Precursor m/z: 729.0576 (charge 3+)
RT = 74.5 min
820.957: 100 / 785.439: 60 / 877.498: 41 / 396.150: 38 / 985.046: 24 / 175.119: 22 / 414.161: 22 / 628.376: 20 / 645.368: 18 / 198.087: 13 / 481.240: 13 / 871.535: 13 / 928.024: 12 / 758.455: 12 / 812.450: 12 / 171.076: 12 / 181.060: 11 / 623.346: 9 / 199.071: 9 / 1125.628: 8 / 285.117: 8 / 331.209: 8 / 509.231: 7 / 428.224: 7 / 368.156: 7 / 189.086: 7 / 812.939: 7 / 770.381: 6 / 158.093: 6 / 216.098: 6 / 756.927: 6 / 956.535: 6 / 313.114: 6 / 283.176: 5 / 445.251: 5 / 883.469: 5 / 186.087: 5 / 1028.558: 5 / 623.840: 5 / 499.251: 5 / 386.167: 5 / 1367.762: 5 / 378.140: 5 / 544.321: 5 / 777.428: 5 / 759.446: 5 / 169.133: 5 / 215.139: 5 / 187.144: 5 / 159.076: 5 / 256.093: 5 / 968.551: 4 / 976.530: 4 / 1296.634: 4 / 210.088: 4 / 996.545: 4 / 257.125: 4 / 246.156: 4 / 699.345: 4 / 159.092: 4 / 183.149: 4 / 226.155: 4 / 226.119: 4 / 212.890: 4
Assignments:
| m/z | ion |
|---|---|
| 175.119 | y1 |
| 331.209 | y3 |
| 445.251 | y4 |
| 544.321 | y5 |
| 645.368 | y6 |
| 758.455 | y7 |
| 871.535 | y8 |
| 928.024 | y17^2 |
| 956.535 | y18^2 |
| 985.046 | y19^2 |
| 1028.558 | y20^2 |
| 158.093 | y1-17 |
| 428.224 | y4-17 |
| 976.530 | y19-17^2 |
| 199.071 | b2-18 |
| 256.093 | b3-18 |
| 313.114 | b4-18 |
| 189.086 | a2 |
| 257.125 | AGQ internal |
Interpretation: ESGGHVAGQAIRELITVNGVR + a sodium ion in place of a proton (+21.982 Da) (site open), very likely, 90%

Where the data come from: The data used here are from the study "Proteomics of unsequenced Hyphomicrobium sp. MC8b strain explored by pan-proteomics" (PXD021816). Sample origin: Hyphomicrobium sp. MC8b. Experimental condition: strain: MC8b; material: cells; medium: mineral minimal medium; time: exponential phase; genome: PRJEB40967. Proteins were cut into peptides with trypsin. Data were collected on Q Exactive HF.